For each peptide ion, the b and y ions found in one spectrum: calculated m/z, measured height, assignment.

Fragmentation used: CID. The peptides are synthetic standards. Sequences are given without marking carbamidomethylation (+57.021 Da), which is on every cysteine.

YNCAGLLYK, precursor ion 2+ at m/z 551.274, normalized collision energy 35
-----
• 278.114  33 = b2
• 310.176  19 = y2
• 412.720  14 = y7^2
• 423.260  17 = y3
• 438.144  19 = b3
• 469.742  10 = y8^2
• 509.181  7 = b4
• 536.344  5 = y4
• 566.203  1 = b5
• 593.366  39 = y5
• 664.403  43 = y6
• 679.287  4 = b6
• 792.371  4 = b7
• 824.433  100 = y7
• 938.476  19 = y8
• 955.434  7 = b8
-----

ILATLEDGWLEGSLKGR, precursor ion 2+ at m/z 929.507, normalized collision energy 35
-----
• 298.213  1 = b3
• 360.235  9 = y3
• 399.260  6 = b4
• 430.253  1 = y8^2
• 473.319  7 = y4
• 512.344  5 = b5
• 523.293  1 = y9^2
• 560.352  8 = y5
• 609.317  5 = y11^2
• 617.373  60 = y6
• 641.387  7 = b6
• 673.839  3 = y12^2
• 730.381  13 = y13^2
• 746.416  40 = y7
• 756.414  24 = b7
• 780.904  29 = y14^2
• 813.435  3 = b8
• 816.423  60 = y15^2
• 842.451  3 = b16^2
• 859.500  48 = y8
• 872.965  16 = y16^2
• 999.515  9 = b9
• 1045.579  18 = y9
• 1102.600  100 = y10
• 1112.599  4 = b10
• 1217.627  41 = y11
• 1241.641  7 = b11
• 1298.663  1 = b12
• 1346.670  37 = y12
• 1385.695  2 = b13
• 1459.754  11 = y13
• 1498.779  2 = b14
• 1560.802  6 = y14
• 1626.874  1 = b15
• 1631.839  3 = y15
• 1683.895  2 = b16
-----

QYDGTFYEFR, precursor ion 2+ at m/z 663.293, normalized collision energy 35
-----
• 292.129  6 = b2
• 322.187  39 = y2
• 407.156  5 = b3
• 431.708  1 = y6^2
• 451.230  60 = y3
• 460.219  1 = y7^2
• 464.178  2 = b4
• 517.733  6 = y8^2
• 565.225  5 = b5
• 599.264  4 = y9^2
• 614.293  95 = y4
• 712.294  3 = b6
• 761.362  100 = y5
• 862.409  15 = y6
• 875.357  2 = b7
• 919.431  29 = y7
• 1004.400  5 = b8
• 1034.458  45 = y8
• 1151.468  1 = b9
• 1197.521  2 = y9
-----

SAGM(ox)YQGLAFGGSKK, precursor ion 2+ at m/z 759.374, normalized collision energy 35
-----
• 216.098  2 = b3
• 275.208  3 = y2
• 362.240  5 = y3
• 363.133  14 = b4
• 404.240  1 = y8^2
• 419.261  13 = y4
• 476.283  43 = y5
• 526.197  10 = b5
• 578.311  14 = y11^2
• 623.351  59 = y6
• 651.829  25 = y12^2
• 654.255  20 = b6
• 680.340  99 = y13^2
• 686.322  8 = b14^2
• 694.388  79 = y7
• 711.277  9 = b7
• 807.472  22 = y8
• 824.361  9 = b8
• 864.494  100 = y9
• 895.398  11 = b9
• 992.552  48 = y10
• 1042.466  9 = b10
• 1099.488  3 = b11
• 1155.616  47 = y11
• 1156.509  36 = b12
• 1243.541  7 = b13
• 1302.651  1 = y12
• 1359.673  3 = y13
• 1371.636  6 = b14
-----